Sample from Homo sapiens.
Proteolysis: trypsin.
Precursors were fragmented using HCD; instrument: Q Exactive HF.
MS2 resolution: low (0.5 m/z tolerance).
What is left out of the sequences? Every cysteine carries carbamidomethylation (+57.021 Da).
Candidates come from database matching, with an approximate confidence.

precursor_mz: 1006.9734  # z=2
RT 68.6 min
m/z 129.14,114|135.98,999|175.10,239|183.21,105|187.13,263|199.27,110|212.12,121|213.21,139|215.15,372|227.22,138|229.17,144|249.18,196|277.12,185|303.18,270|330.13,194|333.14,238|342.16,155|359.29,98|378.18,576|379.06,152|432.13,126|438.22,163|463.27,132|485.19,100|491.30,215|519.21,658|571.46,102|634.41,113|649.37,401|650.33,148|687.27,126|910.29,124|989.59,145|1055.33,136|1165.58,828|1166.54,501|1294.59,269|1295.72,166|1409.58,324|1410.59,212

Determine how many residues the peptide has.
Length: 17 residues.

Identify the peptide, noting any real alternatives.
DVYLIDEPSAYLDSEQR
Confidence in the match: high, 99%

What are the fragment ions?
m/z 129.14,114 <unassigned>|135.98,999 <immonium Y>|175.10,239 <y1>|183.21,105 <unassigned>|187.13,263 <a2>|199.27,110 <unassigned>|212.12,121 <unassigned>|213.21,139 <unassigned>|215.15,372 <b2>|227.22,138 <unassigned>|229.17,144 <unassigned>|249.18,196 <unassigned>|277.12,185 <unassigned>|303.18,270 <y2>|330.13,194 <unassigned>|333.14,238 <unassigned>|342.16,155 <unassigned>|359.29,98 <unassigned>|378.18,576 <b3>|379.06,152 <b3 isotope>|432.13,126 <y3>|438.22,163 <unassigned>|463.27,132 <a4>|485.19,100 <unassigned>|491.30,215 <b4>|519.21,658 <y4>|571.46,102 <unassigned>|634.41,113 <y5>|649.37,401 <unassigned>|650.33,148 <unassigned>|687.27,126 <unassigned>|910.29,124 <y7>|989.59,145 <unassigned>|1055.33,136 <unassigned>|1165.58,828 <y10>|1166.54,501 <y10 isotope>|1294.59,269 <y11>|1295.72,166 <y11 isotope>|1409.58,324 <y12>|1410.59,212 <y12 isotope>

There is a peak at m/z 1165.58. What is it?
m/z 1165.58 is identified as y10, representing the last 10 residues (PSAYLDSEQR), charge 1+.

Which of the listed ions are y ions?
y1, y2, y3, y4, y5, y7, y10, y11 and y12.

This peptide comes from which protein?
ATP-binding cassette sub-family E member 1 (ABCE1, P61221), residues 481 to 497.

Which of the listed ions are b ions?
b2, b3 and b4.